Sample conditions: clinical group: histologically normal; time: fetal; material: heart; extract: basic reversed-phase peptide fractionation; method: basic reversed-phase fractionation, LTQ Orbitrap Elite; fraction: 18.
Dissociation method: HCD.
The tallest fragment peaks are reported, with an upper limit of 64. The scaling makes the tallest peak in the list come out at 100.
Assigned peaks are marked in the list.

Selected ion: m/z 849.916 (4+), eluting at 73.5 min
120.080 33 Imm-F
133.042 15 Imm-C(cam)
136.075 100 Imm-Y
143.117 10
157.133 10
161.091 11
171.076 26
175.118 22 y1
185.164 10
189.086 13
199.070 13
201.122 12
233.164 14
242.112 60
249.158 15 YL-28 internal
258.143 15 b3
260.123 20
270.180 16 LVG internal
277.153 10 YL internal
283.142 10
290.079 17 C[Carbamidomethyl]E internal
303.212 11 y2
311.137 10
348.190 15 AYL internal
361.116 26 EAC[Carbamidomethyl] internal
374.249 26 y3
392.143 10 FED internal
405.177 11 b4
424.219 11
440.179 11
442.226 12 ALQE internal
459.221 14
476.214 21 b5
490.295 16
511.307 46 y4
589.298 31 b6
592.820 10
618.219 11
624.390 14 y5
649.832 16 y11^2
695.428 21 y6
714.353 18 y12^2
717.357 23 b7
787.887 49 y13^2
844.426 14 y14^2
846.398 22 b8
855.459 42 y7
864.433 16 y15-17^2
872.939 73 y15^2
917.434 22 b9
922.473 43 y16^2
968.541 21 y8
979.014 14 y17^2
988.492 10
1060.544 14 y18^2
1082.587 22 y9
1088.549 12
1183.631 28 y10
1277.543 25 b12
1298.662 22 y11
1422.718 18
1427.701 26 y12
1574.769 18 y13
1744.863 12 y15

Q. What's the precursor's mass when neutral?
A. Result 3395.635 Da; calc: (m/z − 1.00728) × 4.

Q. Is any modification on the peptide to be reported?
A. Yes, it has oxidation on M4, carbamidomethylation on C10 and carbamidomethylation on C24.

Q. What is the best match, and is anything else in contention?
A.
#1 SAVM[Oxidation]ALQEAC[Carbamidomethyl]EAYLVGLFEDTNLC[Carbamidomethyl]AIHAKR - 0.99

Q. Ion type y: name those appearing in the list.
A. y1, y2, y3, y4, y5, y6, y7, y8, y9, y10, y11, y12, y13, y14, y15, y16, y17 and y18.

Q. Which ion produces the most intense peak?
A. mz=136.075; ion=Imm-Y; description=the immonium ion of tyrosine

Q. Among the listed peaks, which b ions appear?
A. b3, b4, b5, b6, b7, b8, b9 and b12.